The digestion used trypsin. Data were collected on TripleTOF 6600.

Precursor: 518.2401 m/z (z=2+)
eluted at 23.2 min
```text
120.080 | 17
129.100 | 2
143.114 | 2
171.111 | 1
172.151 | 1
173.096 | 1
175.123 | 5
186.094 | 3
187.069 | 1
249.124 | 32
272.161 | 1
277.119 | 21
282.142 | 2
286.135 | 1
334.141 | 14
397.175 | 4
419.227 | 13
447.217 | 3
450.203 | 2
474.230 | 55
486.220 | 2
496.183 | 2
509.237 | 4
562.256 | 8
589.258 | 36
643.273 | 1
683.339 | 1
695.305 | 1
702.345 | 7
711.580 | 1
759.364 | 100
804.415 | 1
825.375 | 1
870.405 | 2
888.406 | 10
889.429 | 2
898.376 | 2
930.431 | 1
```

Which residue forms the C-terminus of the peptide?
Arginine (R).

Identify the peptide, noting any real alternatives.
#1 FEGIDPSDR	99%

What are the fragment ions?
120.080  F immonium
171.111  int(GI)
249.124  a2
277.119  b2
334.141  b3
474.230  y4
509.237  p-H2O^2+
562.256  b5
589.258  y5
702.345  y6
759.364  y7
870.405  y8-H2O
888.406  y8